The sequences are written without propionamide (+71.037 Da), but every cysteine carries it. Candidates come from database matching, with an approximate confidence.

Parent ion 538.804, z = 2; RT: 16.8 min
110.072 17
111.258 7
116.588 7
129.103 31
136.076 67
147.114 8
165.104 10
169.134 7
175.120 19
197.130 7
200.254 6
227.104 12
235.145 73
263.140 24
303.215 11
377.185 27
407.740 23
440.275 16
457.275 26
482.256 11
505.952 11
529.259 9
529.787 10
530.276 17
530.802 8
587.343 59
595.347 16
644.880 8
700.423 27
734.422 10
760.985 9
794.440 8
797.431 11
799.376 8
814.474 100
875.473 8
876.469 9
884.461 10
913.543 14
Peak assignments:
175.120: y1 +R
303.215: y2 +K
440.275: y3 +H
587.343: y4 +F
700.423: y5 +I
814.474: y6 +N
407.740: y6++
913.543: y7 +V
457.275: y7++
263.140: b2 +YV
377.185: b3 +N
235.145: a2
110.072: immonium H
136.076: immonium Y
Proposed peptides:
- YVNIFHKR	90%
Mods: none; Molecular formula: C51H77N15O11; Calculated monoisotopic mass: 1075.5927 Da; Intensity explained: 66%; Measured neutral mass: 1075.593 Da; Order not shown by the fragments: none

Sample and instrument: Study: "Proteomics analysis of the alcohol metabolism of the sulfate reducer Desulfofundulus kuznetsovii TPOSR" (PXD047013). In terms of species, the sample is from Desulfofundulus sp. TPOSR. Experimental condition: strain: TPOSR (DSM 110707); genome: GCF_011393055.1; material: cells; treatment: lactate (20 mM) as electron donor; time: mid-exponential phase. Proteins were cut into peptides with trypsin. Acquisition details: instrument Orbitrap Exploris 480, fragmentation HCD.